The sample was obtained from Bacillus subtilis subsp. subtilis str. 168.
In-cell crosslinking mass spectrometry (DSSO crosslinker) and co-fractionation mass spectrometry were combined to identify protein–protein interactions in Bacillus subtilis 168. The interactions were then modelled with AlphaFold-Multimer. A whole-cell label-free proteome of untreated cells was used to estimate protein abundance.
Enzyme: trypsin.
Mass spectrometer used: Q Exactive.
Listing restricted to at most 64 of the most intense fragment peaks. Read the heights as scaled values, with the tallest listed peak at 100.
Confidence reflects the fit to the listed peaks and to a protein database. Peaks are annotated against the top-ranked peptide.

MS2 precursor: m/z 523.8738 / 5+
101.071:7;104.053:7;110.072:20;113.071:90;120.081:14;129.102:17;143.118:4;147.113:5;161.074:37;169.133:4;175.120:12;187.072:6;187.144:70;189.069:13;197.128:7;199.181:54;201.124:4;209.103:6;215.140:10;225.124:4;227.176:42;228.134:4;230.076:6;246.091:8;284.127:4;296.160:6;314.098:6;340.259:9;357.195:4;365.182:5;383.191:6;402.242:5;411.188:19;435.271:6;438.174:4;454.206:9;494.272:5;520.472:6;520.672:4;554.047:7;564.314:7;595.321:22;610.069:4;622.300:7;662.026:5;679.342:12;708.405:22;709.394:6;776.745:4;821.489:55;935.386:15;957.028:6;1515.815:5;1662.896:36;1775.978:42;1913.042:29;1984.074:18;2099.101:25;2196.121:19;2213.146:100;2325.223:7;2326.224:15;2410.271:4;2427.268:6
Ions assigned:
y18: 2213.146
internal-TL-CO: 187.144
y14: 1775.978
a2: 161.074
y13: 1662.896
y15: 1913.042
y17: 2099.101
imm. H: 110.072
y18-NH3: 2196.121
y16: 1984.074
y19: 2326.224
imm. F: 120.081
b2: 189.069
y5: 679.342
y1: 175.120
internal-TL: 215.140
internal-TL-H2O: 197.128
y4: 564.314
imm. Q: 101.071
imm. M: 104.053
precursor-NH3^5+: 520.472
internal-DA: 187.072
internal-AH: 209.103
y15^2+: 957.028
y3: 435.271
internal-ND: 230.076
y20: 2427.268
y12: 1515.815
y16^3+: 662.026
y20-NH3: 2410.271
precursor-NH3^5+ 13C: 520.672
internal-LN: 228.134
internal-NDAH: 438.174
Candidates, best first:
- GMTLNDAHIFVRPDQIKDEFIR, high
Calculated mass: 2614.3326 Da
Mass error: +0.0 ppm
Intensity explained: 55%
Bond coverage: 13 of 21
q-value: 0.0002
Source protein: Threonine--tRNA ligase 1 (thrS, P18255)
Species: Bacillus subtilis
Stretches of unproven order: G1-M2, V11-K17, F20-I21